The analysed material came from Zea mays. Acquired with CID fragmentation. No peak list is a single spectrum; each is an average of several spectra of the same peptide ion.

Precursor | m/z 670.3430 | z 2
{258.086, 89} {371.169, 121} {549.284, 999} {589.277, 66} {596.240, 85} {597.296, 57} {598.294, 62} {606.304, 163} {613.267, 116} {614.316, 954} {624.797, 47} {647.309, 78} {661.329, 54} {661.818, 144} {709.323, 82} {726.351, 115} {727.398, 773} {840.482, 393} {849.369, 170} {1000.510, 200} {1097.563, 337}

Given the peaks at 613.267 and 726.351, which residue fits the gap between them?
The residue mass of leucine or isoleucine (L/I) is 113.084, which matches the gap of 113.084.

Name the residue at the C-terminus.
Arginine (R).

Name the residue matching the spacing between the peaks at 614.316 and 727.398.
Gap 113.082: leucine or isoleucine (L/I), residue mass 113.084.

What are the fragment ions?
614.316 = y5; 727.398 = y6; 840.482 = y7; 1000.510 = y8; 1097.563 = y9; 549.284 = y9²⁺; 606.304 = y10²⁺; 613.267 = b6; 726.351 = b7; 597.296 = y5-NH3; 596.240 = b6-NH3; 709.323 = b7-NH3; 661.329 = precursor-H2O²⁺; 661.818 = precursor-NH3²⁺; 258.086 = int. PC[+57.0215]; 371.169 = int. PC[+57.0215]I

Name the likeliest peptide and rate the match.
1. GANPC[+57.0215]ILPENVR - 0.99

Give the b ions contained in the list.
b6 and b7.

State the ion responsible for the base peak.
The peak at m/z 549.284 is the ion y9²⁺, which here means the last 9 residues (PCILPENVR), charge 2+.